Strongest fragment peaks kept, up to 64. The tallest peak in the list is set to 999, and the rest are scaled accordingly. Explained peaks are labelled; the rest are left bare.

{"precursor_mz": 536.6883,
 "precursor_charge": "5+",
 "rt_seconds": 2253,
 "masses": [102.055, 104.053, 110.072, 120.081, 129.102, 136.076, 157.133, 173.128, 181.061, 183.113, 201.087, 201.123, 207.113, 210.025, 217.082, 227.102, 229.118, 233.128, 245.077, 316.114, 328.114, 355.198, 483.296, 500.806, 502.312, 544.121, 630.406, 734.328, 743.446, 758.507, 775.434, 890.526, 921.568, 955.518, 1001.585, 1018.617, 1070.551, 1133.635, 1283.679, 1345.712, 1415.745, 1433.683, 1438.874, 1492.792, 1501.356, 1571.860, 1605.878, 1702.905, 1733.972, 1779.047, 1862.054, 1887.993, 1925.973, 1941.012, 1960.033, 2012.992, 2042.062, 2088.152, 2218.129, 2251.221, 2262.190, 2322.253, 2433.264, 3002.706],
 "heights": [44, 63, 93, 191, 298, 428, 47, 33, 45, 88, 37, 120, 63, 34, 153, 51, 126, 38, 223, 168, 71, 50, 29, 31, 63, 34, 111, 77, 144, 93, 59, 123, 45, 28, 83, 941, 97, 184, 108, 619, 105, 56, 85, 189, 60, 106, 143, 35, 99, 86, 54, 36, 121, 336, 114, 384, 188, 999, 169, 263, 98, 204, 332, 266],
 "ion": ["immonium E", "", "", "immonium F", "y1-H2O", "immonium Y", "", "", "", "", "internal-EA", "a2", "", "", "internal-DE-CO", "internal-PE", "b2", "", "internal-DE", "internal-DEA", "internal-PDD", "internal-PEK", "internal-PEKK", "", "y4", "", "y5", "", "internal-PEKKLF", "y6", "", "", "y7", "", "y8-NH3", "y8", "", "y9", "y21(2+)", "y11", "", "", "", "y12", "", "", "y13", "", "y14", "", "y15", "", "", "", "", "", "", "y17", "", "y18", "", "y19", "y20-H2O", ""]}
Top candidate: LDEAYPEKKLFPDDPYKKARQK - 0.99
PTMs: none
Mass error: -0.6 ppm
Share of listed intensity explained: 68%
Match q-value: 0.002
Protein match: Glutathione S-transferase omega-1 (Gsto1, O09131)
Observed mass: 2678.405 Da

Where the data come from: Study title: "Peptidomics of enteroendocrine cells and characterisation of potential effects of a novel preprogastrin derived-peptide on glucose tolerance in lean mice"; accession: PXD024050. The analysed material came from Mus musculus. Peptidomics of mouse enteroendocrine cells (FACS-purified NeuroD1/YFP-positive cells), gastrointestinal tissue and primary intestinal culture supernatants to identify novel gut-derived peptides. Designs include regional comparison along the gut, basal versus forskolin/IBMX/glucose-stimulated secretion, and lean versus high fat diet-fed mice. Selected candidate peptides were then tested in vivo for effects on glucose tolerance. Measurement was carried out with no protease digestion. Acquisition was done on Q Exactive.